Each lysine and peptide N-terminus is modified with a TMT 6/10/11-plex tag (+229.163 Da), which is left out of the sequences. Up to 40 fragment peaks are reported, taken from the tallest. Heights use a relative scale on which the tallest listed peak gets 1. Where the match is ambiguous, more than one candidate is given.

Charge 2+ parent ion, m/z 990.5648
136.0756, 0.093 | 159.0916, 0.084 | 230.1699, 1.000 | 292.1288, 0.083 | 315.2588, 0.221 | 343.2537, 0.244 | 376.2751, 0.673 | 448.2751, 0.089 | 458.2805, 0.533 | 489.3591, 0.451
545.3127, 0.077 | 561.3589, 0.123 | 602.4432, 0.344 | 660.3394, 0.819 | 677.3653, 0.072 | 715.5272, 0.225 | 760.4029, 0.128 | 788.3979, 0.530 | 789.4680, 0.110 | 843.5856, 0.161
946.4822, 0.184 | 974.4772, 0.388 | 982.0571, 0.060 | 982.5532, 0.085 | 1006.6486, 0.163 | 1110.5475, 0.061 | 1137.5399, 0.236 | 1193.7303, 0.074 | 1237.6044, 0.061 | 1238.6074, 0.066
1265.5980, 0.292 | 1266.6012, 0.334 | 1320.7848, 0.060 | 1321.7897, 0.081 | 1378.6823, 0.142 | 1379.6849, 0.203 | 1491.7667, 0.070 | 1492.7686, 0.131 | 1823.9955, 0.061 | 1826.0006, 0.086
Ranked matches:
1. IDSDQWYQLLLK (99%)
Calculated mass: 1979.1134 Da
Matched intensity: 91%
Bonds covered: 11 of 11
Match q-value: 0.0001
Ion assignments: 136.0756: Imm-Y, 159.0916: Imm-W, 230.1699: intact tag, 292.1288: YQ internal, 315.2588: a1+, 343.2537: b1+, 376.2751: y1+, 458.2805: b2+, 489.3591: y2+, 545.3127: b3+, 602.4432: y3+, 660.3394: b4+, 715.5272: y4+, 760.4029: a5+, 788.3979: b5+, 843.5856: y5+, 946.4822: a6+, 974.4772: b6+, 982.0571: precursor-NH3++, 982.5532: precursor-NH3++ isotope, 1006.6486: y6+, 1137.5399: b7+, 1237.6044: a8+, 1238.6074: a8+ isotope, 1265.5980: b8+, 1266.6012: b8+ isotope, 1320.7848: y8+, 1321.7897: y8+ isotope, 1378.6823: b9+, 1379.6849: b9+ isotope, 1491.7667: b10+

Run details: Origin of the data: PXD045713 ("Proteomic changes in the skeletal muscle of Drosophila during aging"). Sample species: Drosophila melanogaster. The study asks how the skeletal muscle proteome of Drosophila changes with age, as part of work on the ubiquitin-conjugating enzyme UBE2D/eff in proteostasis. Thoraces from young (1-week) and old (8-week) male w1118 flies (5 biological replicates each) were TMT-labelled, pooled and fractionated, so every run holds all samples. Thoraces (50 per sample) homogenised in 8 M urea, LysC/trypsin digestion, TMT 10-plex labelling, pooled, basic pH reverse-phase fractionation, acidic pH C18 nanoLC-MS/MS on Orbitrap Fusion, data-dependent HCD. Conditions of this sample: run type: fraction series; strain: w1118; material: thorax (skeletal muscle), male; mixed conditions: age 1 week and 8 weeks; fraction: 6. Digestion: trypsin. Spectra were recorded on Orbitrap Fusion using HCD fragmentation.